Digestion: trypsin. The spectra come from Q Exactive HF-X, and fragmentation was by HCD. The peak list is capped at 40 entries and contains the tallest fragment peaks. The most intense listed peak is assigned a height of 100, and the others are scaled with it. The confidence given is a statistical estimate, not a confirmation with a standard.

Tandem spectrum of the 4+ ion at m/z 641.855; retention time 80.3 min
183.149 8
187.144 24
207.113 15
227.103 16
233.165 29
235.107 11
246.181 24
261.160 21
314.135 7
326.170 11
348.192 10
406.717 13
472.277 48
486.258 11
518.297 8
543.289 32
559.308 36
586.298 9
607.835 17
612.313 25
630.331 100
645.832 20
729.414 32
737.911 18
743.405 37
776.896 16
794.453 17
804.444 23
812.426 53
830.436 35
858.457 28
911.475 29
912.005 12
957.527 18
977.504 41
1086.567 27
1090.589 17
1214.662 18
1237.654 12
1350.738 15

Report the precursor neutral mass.
In daltons, 2563.391, from (m/z − 1.00728) × 4.

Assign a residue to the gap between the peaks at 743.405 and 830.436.
Gap: 87.031 | Match: serine (S) | Residue mass: 87.032

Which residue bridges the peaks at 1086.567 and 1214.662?
The spacing comes out at 128.095. That corresponds to lysine (K), residue mass 128.095.

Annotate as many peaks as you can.
812.426: b8-H2O
472.277: y4
977.504: b9
743.405: b7
559.308: y5
830.436: b8
729.414: y7
543.289: b5
233.165: int FL-CO
858.457: y8
1086.567: y10
612.313: b6-H2O
246.181: y2
804.444: b14++
261.160: int FL
737.911: y13++
1214.662: y11
957.527: y9
794.453: y14++
1090.589: b10
607.835: y11++
227.103: int PE
1350.738: b12
207.113: int SF-CO
406.717: b8-H2O++
1237.654: b11
486.258: int KEVE
235.107: int SF
326.170: int PEV
348.192: int LSF
518.297: int FIKE
314.135: int SPE

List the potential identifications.
RIASDSLSFLFIKEVEVASPEVK
Est. probability: 0.99